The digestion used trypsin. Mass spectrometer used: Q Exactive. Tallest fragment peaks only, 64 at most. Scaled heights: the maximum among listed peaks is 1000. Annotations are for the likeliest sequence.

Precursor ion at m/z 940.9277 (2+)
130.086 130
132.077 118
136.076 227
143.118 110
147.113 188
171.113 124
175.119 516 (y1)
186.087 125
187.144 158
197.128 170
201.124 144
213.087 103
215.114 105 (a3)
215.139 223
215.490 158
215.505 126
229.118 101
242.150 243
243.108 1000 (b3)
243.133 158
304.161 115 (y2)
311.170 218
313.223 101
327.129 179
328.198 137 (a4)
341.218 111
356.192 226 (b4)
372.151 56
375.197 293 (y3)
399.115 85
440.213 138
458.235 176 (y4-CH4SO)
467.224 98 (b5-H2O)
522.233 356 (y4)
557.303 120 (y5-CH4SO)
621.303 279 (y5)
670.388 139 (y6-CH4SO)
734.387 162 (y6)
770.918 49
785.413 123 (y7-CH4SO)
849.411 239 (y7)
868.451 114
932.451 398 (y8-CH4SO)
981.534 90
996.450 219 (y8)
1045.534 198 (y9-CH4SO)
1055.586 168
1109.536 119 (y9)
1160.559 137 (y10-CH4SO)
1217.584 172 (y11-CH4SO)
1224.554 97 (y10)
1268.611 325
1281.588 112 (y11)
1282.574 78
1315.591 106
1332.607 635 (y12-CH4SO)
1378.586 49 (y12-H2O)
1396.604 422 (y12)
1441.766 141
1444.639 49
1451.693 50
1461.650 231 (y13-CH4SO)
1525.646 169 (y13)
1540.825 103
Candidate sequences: {"GGQLEDGDIM(+15.99)DLVM(+15.99)AER": 0.99}
Modified residues: oxidation on M10 and oxidation on M14 | Calculated mass: 1879.8292 Da | Precursor mass error: +6.2 ppm | Share of listed intensity explained: 60% | Measured neutral mass: 1879.841 Da